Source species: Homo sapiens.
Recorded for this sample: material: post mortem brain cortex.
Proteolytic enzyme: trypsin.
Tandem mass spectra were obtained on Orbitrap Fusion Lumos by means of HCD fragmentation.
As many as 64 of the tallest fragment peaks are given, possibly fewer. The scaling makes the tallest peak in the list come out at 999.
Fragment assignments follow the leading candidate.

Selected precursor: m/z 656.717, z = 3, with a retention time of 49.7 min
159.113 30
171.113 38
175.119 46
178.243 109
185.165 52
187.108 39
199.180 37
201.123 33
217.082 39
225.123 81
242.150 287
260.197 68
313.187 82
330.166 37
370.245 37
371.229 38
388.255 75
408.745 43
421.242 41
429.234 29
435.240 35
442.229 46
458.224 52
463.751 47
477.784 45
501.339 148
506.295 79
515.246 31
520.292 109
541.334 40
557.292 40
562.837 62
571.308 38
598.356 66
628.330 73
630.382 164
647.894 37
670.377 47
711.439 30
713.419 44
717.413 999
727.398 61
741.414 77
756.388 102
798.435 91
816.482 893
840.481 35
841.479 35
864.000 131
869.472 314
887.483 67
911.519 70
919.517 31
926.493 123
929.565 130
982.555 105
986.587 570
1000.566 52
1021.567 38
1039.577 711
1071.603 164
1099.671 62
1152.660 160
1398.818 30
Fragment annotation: y2 = 260.197, y3 = 388.255, y4 = 501.339, y5 = 630.382, y6 = 717.413, y7 = 816.482, y7++ = 408.745, y8 = 929.565, y9 = 986.587, y10 = 1099.671, y13 = 1398.818, y16++ = 864.000, b2 = 242.150, b3 = 313.187, b4 = 442.229, b7 = 756.388, b8 = 869.472, b8++ = 435.240, b9 = 982.555, b10 = 1039.577, b10++ = 520.292, b11 = 1152.660, b17++ = 911.519, y3-H2O = 370.245, y3-NH3 = 371.229, y10-H2O++ = 541.334, y17-NH3++ = 919.517, b2-NH3 = 225.123, b10-H2O = 1021.567, a8 = 841.479, internal VS-CO = 159.113, internal LG = 171.113, internal VS = 187.108, internal SE = 217.082, internal SEL = 330.166, internal IVSE = 429.234, internal SELQ = 458.224
Match: LQAEKADLLGIVSELQLK, very strong
Modified residues: none | Elemental formula: C88H154N22O28 | Calculated mass: 1967.1303 Da | Matched intensity: 78% | Protein: Optineurin (OPTN, Q96CV9) | Location: 150-167 | Observed mass: 1967.129 Da | Residues the ladder does not order: L1-Q2, A6-D7